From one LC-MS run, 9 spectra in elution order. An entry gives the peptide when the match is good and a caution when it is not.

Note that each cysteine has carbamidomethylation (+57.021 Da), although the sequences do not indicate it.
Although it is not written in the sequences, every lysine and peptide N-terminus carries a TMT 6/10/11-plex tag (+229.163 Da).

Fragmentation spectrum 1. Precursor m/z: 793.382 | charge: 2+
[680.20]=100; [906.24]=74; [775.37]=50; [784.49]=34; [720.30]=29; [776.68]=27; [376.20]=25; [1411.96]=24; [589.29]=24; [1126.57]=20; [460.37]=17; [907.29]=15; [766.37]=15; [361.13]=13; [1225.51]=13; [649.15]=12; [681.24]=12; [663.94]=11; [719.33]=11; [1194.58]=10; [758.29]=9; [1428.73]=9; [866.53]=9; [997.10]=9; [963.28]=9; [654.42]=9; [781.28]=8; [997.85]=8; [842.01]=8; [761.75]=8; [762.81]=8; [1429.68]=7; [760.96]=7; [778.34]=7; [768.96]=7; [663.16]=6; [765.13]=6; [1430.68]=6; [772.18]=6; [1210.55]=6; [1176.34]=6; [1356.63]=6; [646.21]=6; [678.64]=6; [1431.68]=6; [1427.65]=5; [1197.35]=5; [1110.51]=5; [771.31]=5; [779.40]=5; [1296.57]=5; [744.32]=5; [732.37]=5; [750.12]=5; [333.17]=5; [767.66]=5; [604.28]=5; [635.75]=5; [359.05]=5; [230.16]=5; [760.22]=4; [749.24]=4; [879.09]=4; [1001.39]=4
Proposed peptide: MVEMADGYAVDR, 99%
Explained peaks:
ion	m/z
y6	680.20
b6	906.24
precursor-H2O²⁺	784.49
b4	720.30
b3	589.29
b8 or y10	1126.57
b2 or y4	460.37
b6 M+1	907.29
b1	361.13
y11	1225.51
y6 M+1	681.24
y8	866.53
b7	963.28
y7-NH3	778.34
y6-NH3	663.16
b9	1197.35
b10	1296.57
a1	333.17

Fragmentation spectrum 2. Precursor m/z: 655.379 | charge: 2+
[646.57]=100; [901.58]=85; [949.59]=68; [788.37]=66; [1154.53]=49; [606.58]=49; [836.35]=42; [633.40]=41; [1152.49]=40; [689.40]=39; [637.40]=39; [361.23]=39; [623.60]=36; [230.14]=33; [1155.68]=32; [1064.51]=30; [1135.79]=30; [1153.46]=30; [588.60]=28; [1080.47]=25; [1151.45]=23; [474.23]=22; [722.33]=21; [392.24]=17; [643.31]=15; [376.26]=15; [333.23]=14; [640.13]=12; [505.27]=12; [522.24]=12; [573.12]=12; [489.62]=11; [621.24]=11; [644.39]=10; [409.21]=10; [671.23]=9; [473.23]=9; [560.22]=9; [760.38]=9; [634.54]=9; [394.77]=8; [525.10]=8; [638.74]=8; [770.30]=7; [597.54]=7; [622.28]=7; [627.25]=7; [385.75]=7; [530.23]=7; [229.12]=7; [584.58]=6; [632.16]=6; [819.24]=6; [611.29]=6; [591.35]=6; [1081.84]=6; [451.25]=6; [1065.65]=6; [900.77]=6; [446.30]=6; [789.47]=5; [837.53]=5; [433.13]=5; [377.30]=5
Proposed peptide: MLNTVLYAR, 99%
Explained peaks:
ion	m/z
precursor-H2O²⁺	646.57
b6	901.58
y8	949.59
b5	788.37
y7	836.35
b4	689.40
b1	361.23
b7	1064.51
b8	1135.79
b2	474.23
y6	722.33
y3-NH3	392.24
a1	333.23
y4-NH3	505.27
y4	522.24
y5	621.24
y3	409.21
a3	560.22
y2-NH3	229.12
b7 M+1	1065.65
a2	446.30
b5 M+1	789.47
y7 M+1	837.53

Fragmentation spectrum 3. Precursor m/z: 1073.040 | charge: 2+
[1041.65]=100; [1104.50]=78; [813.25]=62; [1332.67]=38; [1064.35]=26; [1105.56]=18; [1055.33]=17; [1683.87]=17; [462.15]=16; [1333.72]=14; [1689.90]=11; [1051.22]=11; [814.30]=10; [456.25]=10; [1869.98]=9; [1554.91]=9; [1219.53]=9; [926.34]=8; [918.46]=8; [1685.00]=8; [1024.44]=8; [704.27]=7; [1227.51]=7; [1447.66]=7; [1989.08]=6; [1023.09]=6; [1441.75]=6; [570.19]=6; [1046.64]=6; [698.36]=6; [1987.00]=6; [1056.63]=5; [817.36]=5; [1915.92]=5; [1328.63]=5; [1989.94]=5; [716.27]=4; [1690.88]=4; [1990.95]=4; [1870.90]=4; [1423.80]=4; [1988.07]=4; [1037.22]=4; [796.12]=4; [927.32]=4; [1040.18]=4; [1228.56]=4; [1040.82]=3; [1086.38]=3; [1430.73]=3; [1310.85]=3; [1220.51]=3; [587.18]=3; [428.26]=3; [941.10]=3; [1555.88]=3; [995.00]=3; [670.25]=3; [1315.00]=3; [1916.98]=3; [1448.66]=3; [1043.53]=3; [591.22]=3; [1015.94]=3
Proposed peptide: PENQDIDWTLLEGETR, 99%
Explained peaks:
ion	m/z
b7	1041.65
y9	1104.50
b5	813.25
y11	1332.67
y9 M+1	1105.56
b12	1683.87
y4	462.15
y11 M+1	1333.72
y14	1689.90
b5 M+1	814.30
b2	456.25
b14	1869.98
b11	1554.91
y10	1219.53
b6	926.34
y8	918.46
b12 M+1	1685.00
b7-NH3	1024.44
y6	704.27
b8	1227.51
y12	1447.66
b10	1441.75
b3	570.19
b4	698.36
y7	817.36
b9	1328.63
y14 M+1	1690.88
b14 M+1	1870.90
b10-H2O	1423.80
b6 M+1	927.32
b8 M+1	1228.56
y9-H2O	1086.38
y12-NH3	1430.73
y10 M+1	1220.51
a2	428.26
b11 M+1	1555.88
a4	670.25
y12 M+1	1448.66
y5	591.22

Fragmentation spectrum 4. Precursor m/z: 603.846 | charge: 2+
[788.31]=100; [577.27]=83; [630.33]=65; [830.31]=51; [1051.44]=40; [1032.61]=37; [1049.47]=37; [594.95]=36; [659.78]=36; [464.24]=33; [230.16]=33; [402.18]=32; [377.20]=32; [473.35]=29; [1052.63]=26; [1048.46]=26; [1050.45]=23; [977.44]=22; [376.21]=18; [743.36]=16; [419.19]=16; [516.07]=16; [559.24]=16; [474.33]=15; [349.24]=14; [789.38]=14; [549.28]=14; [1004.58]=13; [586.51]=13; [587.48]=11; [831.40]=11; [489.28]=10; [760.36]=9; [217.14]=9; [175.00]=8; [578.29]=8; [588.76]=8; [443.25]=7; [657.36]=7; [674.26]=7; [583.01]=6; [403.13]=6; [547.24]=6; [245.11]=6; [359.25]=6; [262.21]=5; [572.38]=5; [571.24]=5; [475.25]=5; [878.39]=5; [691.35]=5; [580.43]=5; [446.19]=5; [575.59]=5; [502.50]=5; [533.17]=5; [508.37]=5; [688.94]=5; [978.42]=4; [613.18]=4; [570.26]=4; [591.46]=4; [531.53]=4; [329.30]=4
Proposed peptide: FSLPNPFR, 99%
Explained peaks:
ion	m/z
b5	788.31
b3	577.27
y5	630.33
y7	830.31
b7	1032.61
precursor-H2O²⁺	594.95
b2	464.24
y3-NH3	402.18
b1	377.20
y6	743.36
y3	419.19
b3-H2O	559.24
a1	349.24
b5 M+1	789.38
a3	549.28
a7	1004.58
y7 M+1	831.40
y1	175.00
b3 M+1	578.29
b4-NH3	657.36
b4	674.26
y3-NH3 M+1	403.13
b2-H2O	446.19
y4	533.17
y5-NH3	613.18

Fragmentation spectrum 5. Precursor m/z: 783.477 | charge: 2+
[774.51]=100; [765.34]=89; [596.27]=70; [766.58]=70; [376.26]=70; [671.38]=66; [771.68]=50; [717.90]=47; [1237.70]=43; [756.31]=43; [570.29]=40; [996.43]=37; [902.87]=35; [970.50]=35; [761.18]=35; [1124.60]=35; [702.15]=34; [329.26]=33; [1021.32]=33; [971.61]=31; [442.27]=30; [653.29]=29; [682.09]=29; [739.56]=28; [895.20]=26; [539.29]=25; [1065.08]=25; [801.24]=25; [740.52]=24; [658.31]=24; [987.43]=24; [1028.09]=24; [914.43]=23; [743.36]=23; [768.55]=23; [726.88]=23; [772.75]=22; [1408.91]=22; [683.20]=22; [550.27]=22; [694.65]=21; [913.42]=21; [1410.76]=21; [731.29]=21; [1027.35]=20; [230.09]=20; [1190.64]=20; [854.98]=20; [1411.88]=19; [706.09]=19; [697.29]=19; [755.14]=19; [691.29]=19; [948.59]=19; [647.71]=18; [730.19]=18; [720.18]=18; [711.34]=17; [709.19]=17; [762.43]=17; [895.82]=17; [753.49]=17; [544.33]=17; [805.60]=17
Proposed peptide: VLQTIWGYK, 99%
Explained peaks:
ion	m/z
precursor-H2O²⁺	774.51
y3	596.27
y1	376.26
b4	671.38
y8	1237.70
b3	570.29
y6	996.43
b6	970.50
y7	1124.60
b1	329.26
b2	442.27
b4-H2O	653.29
y2	539.29
b8	1190.64

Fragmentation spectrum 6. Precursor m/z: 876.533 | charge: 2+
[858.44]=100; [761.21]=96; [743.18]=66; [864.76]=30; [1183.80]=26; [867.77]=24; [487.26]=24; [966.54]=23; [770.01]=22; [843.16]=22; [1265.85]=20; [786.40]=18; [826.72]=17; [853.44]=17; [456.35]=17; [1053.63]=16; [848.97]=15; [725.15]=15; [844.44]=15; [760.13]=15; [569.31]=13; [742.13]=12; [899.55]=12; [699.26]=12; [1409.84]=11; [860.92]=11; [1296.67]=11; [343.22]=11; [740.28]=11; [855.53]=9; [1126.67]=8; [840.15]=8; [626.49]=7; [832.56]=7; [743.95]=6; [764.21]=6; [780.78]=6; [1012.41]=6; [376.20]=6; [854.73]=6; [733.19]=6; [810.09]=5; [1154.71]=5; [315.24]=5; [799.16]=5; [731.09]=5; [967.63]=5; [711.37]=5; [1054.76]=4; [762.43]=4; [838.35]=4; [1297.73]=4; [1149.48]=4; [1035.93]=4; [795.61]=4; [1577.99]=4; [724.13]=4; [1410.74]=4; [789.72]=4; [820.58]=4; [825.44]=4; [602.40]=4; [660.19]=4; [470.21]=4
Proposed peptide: LLLGNLLSPDNVVR, 99%
Explained peaks:
ion	m/z
y11	1183.80
precursor-H2O²⁺	867.77
y4	487.26
b7	966.54
b10	1265.85
y7	786.40
b6	853.44
b2	456.35
b8	1053.63
b3	569.31
y8	899.55
y6	699.26
y13	1409.84
y12	1296.67
b1	343.22
b5	740.28
y10	1126.67
b4	626.49
y9	1012.41
a1	315.24
b7 M+1	967.63
b8 M+1	1054.76
y12 M+1	1297.73
b13	1577.99
y13 M+1	1410.74
a6	825.44
y5	602.40
y4-NH3	470.21

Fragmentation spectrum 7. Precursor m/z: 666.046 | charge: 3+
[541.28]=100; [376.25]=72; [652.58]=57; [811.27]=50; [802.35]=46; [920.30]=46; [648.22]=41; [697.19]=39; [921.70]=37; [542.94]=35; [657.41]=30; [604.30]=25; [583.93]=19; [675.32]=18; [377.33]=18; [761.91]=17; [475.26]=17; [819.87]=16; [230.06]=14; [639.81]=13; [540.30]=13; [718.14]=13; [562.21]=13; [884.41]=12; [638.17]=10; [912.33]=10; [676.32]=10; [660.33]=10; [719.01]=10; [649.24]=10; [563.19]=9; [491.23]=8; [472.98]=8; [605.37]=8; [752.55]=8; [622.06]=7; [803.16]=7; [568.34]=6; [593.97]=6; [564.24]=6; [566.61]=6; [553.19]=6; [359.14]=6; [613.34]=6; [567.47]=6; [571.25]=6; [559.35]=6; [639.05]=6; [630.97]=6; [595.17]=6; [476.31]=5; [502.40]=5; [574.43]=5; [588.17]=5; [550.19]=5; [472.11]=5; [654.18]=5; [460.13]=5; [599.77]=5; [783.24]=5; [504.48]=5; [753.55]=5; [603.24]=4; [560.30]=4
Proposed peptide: EIVVLETLEDIDK with a sodium ion in place of a proton (+21.982 Da); the site is not settled, 90%
Explained peaks:
ion	m/z
y1	376.25
b12²⁺	811.27
b10²⁺	697.19
y7²⁺	542.94
y3	604.30
y1 M+1	377.33
y12²⁺	819.87
b9²⁺	639.81
precursor-H2O³⁺	660.33
y2	491.23
y3 M+1	605.37
b1	359.14
b3	571.25

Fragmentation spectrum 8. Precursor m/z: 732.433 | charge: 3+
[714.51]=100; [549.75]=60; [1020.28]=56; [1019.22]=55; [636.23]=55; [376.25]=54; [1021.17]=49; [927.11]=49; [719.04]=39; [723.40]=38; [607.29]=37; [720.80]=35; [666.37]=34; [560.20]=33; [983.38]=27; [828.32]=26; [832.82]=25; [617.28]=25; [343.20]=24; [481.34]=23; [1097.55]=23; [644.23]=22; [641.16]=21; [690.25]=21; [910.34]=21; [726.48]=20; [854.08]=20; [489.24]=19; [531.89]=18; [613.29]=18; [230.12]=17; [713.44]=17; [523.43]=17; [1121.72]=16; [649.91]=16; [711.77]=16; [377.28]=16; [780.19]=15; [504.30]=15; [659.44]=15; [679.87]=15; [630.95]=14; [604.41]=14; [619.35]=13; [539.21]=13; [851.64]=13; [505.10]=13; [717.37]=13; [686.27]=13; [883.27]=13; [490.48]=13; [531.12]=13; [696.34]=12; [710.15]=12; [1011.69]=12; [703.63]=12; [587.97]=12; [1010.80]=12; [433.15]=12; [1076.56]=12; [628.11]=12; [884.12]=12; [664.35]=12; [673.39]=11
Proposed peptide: LSTPIAGLDNINVFLK + a sodium ion in place of a proton (+21.982 Da) (site open), 90%
Explained peaks:
ion	m/z
y3	636.23
y1	376.25
y15²⁺	927.11
b5-H2O	723.40
y8²⁺	607.29
b9²⁺	560.20
y13²⁺	832.82
b10²⁺	617.28
b1	343.20
precursor-H2O³⁺	726.48
b14²⁺	854.08
y2	489.24
y1 M+1	377.28
y3-NH3	619.35
y4-H2O	717.37
b3	531.12
y7	1076.56

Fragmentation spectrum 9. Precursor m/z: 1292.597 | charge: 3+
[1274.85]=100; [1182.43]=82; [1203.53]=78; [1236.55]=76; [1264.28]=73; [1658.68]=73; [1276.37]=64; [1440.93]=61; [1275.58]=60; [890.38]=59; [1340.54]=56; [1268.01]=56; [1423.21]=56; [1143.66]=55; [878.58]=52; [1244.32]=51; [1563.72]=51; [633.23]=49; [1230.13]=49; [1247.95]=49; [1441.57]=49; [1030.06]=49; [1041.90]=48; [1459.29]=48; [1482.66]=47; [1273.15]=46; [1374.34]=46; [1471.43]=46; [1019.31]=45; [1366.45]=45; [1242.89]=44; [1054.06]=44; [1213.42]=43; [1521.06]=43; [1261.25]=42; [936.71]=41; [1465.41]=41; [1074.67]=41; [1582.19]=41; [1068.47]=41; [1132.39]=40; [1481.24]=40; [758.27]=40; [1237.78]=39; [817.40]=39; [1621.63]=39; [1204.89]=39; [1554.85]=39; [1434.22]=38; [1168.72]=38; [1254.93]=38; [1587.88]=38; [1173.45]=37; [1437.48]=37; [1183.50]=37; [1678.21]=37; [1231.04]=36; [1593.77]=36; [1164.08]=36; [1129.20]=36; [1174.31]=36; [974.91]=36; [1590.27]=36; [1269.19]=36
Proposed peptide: SDQ(deam)EEAEGPRAEEDKPDGQAHEPM(ox)PDSHVGR, 20% or SENSEDGAAWMQEPGRYSPPPRHMSPTTCTLR via the M+1 peak, 20% or none of these, 60%
Explained peaks, assuming the first:
ion	m/z
b13 or y28²⁺	1658.68
b6	890.38
b7	1019.31
b9	1173.45
y27²⁺	1593.77

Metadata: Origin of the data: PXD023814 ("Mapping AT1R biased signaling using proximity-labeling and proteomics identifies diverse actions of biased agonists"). The sample is from Homo sapiens. Conditions of this sample: material: cells (streptavidin-enriched proximity-labeled proteins); genotype: doxycycline-inducible AT1R-APEX overexpression; extract: biotin-streptavidin enrichment; method: TMT multiplexed labeling, Orbitrap. Digestion was done with trypsin. Fragmentation used: CID. Low-resolution MS/MS; allow 0.5 m/z on fragment masses.